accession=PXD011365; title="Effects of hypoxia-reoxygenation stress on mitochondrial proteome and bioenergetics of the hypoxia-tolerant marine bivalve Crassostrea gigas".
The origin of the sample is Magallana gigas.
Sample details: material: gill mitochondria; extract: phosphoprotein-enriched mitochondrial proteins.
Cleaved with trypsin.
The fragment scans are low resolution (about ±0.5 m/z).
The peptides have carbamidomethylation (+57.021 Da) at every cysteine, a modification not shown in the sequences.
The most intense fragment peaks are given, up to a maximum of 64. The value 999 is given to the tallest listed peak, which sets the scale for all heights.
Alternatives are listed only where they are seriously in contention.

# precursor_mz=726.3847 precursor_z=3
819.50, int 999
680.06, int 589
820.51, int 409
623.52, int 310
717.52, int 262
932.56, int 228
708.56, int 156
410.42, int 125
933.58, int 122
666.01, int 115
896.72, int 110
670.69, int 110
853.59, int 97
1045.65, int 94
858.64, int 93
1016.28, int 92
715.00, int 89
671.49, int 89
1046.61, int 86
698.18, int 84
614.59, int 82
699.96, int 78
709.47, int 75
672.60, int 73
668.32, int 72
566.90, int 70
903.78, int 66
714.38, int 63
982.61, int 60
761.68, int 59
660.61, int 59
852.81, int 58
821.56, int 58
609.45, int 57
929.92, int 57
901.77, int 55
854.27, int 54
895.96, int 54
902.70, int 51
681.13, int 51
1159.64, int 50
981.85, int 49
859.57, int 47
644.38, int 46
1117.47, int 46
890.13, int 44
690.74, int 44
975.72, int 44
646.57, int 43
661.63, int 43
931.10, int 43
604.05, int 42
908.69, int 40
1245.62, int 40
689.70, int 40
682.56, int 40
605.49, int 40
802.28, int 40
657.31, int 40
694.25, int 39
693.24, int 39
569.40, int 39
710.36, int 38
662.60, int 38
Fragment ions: y7+ at 819.50 | y7++ at 410.42 | y8+ +I at 932.56 | y9+ +L at 1045.65 | b7+ at 717.52 | b11++ at 566.90 | b12+ +L at 1245.62 | b12++ at 623.52 | b13++ +I at 680.06 | b16++ +PFI at 858.64 | b19++ +SEV at 1016.28 | b12-H2O++ at 614.59 | y7+ isotope at 820.51 | y8+ isotope at 933.58
Best match: AKSGEEDSSQILIPFISEVK
Estimated confidence: 99%
Could also be: none
Molecular formula: C96H157N23O34; Theoretical neutral mass: 2176.1263 Da; Precursor mass error: +2.7 ppm; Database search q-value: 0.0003